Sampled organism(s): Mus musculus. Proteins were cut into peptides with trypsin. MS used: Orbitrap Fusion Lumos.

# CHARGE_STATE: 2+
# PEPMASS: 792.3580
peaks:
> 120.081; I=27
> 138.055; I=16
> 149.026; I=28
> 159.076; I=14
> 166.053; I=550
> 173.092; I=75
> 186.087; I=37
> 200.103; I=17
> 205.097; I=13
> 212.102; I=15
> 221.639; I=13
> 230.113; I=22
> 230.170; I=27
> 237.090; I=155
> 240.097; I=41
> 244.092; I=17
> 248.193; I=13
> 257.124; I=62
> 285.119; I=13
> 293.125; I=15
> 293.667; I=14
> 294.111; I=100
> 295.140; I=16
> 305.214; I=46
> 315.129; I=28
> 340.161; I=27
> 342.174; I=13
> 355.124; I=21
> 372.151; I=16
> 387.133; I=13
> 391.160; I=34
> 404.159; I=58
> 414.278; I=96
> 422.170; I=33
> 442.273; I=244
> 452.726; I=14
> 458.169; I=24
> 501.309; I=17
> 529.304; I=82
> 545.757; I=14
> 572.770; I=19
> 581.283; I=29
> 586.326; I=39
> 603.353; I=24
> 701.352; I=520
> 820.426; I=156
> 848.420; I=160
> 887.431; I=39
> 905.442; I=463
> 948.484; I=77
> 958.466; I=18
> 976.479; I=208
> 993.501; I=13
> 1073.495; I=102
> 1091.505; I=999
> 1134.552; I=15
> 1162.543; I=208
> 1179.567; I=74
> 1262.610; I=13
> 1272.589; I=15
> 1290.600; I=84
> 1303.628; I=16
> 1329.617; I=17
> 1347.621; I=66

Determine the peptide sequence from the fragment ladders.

The neutral mass calculated from the precursor m/z 792.3580 and charge 2+ is 1582.701 Da.

y series, reading in from the C-terminus, initial value water plus a proton (19.018):
y1 166.053: +147.035 = M(+15.99)
y2 237.090: +71.037 = A
y3 294.111: +57.021 = G
y4 422.170: +128.059 = Q
Spacing between the final y ion and MH+: 1161.54 = a gap, left open

b series read N-terminus first; origin at a proton (1.007):
b1 442.273: +441.266 = H with the terminal +304.21
b2 529.304: +87.031 = S
b3 586.326: +57.022 = G
b4 701.352: +115.026 = D
b5 848.420: +147.068 = F
b6 905.442: +57.022 = G
b7 976.479: +71.037 = A
b8 1091.505: +115.026 = D
b9 1162.543: +71.038 = A
b10 1290.600: +128.057 = Q
b11 1347.621: +57.021 = G
Difference between MH+ less water and the last b ion: 218.08 = a gap that fits A + M(+15.99), or M + S (order open)

Match: (+304.21)-HSGDFGADAQGAM(+15.99), calculated mass 1582.701 Da.

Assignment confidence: very high, 99%
Ions assigned: 120.081 -> F immonium, 166.053 -> y1, 173.092 -> y2-CH4SO, 186.087 -> QG internal, 200.103 -> AQ internal, 205.097 -> FG internal, 230.113 -> y3-CH4SO, 237.090 -> y2, 244.092 -> GAD internal, 257.124 -> AQG internal, 294.111 -> y3, 305.214 -> whole tag, 315.129 -> DAQ internal, 372.151 -> DAQG internal, 391.160 -> DFGA internal, 404.159 -> y4-H2O, 414.278 -> a1, 422.170 -> y4, 442.273 -> b1, 501.309 -> a2, 529.304 -> b2, 572.770 -> b9-H2O^2, 586.326 -> b3, 701.352 -> b4, 820.426 -> a5, 848.420 -> b5, 887.431 -> b6-H2O, 905.442 -> b6, 948.484 -> a7, 958.466 -> b7-H2O, 976.479 -> b7, 1073.495 -> b8-H2O, 1091.505 -> b8, 1134.552 -> a9, 1162.543 -> b9, 1262.610 -> a10, 1272.589 -> b10-H2O, 1290.600 -> b10, 1329.617 -> b11-H2O, 1347.621 -> b11